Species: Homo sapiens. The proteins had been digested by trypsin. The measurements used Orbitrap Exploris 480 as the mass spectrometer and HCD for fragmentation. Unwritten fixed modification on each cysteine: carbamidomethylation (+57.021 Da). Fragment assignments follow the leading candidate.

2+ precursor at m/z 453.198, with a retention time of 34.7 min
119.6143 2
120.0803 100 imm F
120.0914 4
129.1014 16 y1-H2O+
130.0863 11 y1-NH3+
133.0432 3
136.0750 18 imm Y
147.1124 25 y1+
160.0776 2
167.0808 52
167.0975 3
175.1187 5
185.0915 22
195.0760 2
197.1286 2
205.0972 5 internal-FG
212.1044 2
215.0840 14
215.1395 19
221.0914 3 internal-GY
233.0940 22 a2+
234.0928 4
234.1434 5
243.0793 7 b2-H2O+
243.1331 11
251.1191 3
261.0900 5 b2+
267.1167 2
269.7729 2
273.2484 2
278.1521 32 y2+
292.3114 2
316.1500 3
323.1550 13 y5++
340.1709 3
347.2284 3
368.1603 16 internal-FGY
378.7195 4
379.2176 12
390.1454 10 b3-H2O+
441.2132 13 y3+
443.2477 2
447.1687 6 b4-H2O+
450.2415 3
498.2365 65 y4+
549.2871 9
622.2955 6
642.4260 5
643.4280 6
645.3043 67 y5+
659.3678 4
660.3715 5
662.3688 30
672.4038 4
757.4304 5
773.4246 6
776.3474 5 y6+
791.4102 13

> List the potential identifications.
EMFGYMK 0.99

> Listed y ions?
y1, y2, y3, y4, y5 and y6.

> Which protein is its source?
NADH dehydrogenase [ubiquinone] 1 subunit C2 (NDUFC2, O95298), residues 88 to 94; the same sequence is also encoded elsewhere (other genes: 1).

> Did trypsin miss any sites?
No site was missed.